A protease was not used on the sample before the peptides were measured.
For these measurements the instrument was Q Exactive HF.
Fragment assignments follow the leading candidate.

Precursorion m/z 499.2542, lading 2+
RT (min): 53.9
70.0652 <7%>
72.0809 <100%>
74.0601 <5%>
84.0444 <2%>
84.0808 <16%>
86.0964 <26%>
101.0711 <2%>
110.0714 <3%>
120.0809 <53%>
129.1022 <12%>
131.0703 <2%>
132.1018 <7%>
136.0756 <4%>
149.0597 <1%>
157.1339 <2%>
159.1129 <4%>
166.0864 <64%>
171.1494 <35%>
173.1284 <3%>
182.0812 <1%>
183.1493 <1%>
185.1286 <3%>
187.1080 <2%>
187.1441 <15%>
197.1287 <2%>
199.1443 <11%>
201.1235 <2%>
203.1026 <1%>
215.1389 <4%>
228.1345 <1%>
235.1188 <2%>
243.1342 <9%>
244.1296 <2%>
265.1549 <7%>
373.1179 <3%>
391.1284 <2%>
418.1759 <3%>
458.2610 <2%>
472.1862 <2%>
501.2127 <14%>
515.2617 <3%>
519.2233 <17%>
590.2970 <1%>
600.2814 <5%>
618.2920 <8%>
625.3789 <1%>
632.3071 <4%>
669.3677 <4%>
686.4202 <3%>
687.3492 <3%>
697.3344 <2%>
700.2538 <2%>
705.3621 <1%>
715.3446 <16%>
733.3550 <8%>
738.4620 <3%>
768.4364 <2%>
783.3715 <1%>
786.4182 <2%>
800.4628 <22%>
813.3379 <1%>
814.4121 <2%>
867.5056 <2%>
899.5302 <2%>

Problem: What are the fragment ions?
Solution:
- 72.0809: immonium V
- 74.0601: a1
- 84.0808: immonium K-NH3
- 86.0964: immonium L/I
- 120.0809: immonium F
- 166.0864: y1
- 173.1284: internal TV-CO
- 187.1441: a2
- 197.1287: b2-H2O
- 201.1235: internal TV
- 215.1389: b2
- 244.1296: internal KD
- 265.1549: y2
- 391.1284: internal DCAT
- 418.1759: internal KDCA
- 458.2610: b4
- 632.3071: b6
- 705.3621: a7
- 715.3446: b7-H2O
- 733.3550: b7
- 783.3715: y7
- 814.4121: b8-H2O

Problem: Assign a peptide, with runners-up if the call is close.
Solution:
#1 TIKDCATVF, 99%
Likely co-fragmented peptide: VVNGRVLEL (2+, m/z 499.80): y1 132.1018, b2 199.1443, b6 625.3789, y6 686.4202, b7 738.4620, y7 800.4628, b8 867.5056, y8 899.5302